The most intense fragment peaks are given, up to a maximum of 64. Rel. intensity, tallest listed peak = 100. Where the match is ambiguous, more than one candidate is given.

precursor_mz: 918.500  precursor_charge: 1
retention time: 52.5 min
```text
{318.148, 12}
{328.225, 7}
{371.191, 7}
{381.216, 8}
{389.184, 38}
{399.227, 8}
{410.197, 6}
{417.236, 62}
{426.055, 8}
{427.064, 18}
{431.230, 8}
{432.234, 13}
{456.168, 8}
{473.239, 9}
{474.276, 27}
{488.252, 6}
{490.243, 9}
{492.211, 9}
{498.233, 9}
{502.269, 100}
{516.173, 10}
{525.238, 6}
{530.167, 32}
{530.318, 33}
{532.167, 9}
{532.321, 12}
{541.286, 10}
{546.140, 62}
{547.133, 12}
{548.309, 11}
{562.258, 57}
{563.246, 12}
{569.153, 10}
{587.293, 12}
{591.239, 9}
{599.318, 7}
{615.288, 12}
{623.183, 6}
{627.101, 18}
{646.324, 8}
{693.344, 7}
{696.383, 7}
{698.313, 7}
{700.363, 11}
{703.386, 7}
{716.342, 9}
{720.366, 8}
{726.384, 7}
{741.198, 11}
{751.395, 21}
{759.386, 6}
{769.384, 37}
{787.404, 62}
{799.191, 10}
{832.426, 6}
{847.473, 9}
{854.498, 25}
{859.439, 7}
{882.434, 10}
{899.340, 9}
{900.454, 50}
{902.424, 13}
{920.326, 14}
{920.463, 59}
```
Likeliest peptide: APGYLPTSL, probability 99%
Calculated monoisotopic mass: 917.4858 Da
Backbone bonds with an ion: 6 of 8
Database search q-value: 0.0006
Protein: Methylosome protein WDR77 (WDR77, Q9BQA1)
Protein's organism: Homo sapiens
Precursor neutral mass: 917.493 Da
Identified fragments: 318.148 is internal PGY, 389.184 is b4, 399.227 is y4-H2O, 417.236 is y4, 431.230 is internal PGYL, 474.276 is a5, 502.269 is b5, 530.318 is y5, 599.318 is b6, 700.363 is b7, 769.384 is b8-H2O, 787.404 is b8, 847.473 is y8

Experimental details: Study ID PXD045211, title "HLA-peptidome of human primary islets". Taxon: Homo sapiens. The sample: material: pancreatic islets; clinical group: non-diabetic donor; treatment: none (untreated); extract: HLA class I-bound peptides (W6/32 immunoprecipitation). No enzymatic digestion preceded the measurement of these peptides. What were the spectra measured on? timsTOF SCP.